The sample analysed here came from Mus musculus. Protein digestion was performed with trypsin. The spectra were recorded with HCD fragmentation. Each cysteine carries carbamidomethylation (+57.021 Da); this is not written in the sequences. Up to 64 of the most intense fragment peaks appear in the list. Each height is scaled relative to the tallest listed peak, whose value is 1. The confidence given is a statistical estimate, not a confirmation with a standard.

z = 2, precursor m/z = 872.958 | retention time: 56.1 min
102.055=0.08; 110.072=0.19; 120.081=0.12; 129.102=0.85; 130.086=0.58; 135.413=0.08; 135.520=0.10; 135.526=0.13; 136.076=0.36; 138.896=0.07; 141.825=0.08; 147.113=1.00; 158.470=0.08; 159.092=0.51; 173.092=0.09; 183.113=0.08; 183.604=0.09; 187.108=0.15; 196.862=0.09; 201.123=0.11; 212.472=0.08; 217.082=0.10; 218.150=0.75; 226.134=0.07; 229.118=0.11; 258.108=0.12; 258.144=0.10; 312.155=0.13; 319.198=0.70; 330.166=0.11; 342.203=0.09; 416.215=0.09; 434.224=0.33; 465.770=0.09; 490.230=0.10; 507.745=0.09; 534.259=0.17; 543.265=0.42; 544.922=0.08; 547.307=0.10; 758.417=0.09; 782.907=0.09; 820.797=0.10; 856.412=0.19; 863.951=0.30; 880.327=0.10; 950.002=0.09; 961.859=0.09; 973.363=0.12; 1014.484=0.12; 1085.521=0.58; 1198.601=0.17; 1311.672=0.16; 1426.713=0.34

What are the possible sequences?
QEVDRLDASAILDTAK
Reliability: confident, 99%

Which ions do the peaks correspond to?
147.11 y1, 218.15 y2, 319.20 y3, 434.22 y4, 547.31 y5, 258.11 b2, 856.41 b7, 1014.48 b9, 507.75 b9++, 1085.52 b10, 543.27 b10++, 1198.60 b11, 1426.71 b13, 129.10 y1-H2O, 130.09 y1-NH3, 201.12 y2-NH3, 416.22 y4-H2O, 534.26 b10-H2O++, 863.95 p-H2O++, 173.09 int(TA), 217.08 int(DT), 229.12 int(EV), 312.16 int(LDT-H2O), 330.17 int(LDT), 342.20 int(ILD), 102.06 imm E